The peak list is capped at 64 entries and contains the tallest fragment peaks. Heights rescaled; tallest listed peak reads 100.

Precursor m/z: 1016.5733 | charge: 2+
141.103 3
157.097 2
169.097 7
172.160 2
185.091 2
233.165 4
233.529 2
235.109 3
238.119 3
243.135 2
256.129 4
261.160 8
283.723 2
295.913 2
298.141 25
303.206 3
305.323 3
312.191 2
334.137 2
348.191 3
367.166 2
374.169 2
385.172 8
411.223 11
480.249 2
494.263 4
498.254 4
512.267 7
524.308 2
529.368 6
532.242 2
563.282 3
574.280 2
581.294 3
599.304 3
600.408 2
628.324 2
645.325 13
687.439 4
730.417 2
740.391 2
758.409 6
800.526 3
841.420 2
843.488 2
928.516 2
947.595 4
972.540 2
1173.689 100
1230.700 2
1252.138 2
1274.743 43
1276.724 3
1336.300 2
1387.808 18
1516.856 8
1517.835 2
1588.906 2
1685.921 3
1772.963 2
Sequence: IFSPAELTPEFLSALLGVK (confident)
Calculated mass: 2031.1292 Da; Precursor mass error: +1.4 ppm; Backbone bonds with an ion: 12 of 18; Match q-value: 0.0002; Order not shown by the fragments: I1-F2, P4-A5, P9-E10, G17-K19
Fragment ions:
mz,ion
141.103,internal PA-28
157.097,internal GV
169.097,internal PA
185.091,internal SP
233.165,a2
235.109,internal FS
238.119,internal SPA-18
243.135,internal EL
256.129,internal SPA
261.160,b2
298.141,internal PAE
303.206,y3
312.191,internal LTP
348.191,b3
374.169,internal PEF
385.172,internal SPAE
411.223,internal PAEL
529.368,y5
600.408,y6
645.325,b6
687.439,y7
730.417,a7
740.391,b7-18
758.409,b7
800.526,y8
947.595,y9
1173.689,y11
1274.743,y12
1387.808,y13
1516.856,y14

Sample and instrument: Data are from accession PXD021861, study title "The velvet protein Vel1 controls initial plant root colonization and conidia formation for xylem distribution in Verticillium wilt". Species: Verticillium dahliae JR2. The sample: strain: JR2; material: mycelium; medium: potato dextrose medium; time: 72 h growth; extract: GFP-Trap affinity pull-down. The enzyme used for digestion was trypsin. For these measurements the instrument was Q Exactive HF. These are deconvoluted peaks, so an ion of higher charge, the precursor included, can appear at its 1+ m/z.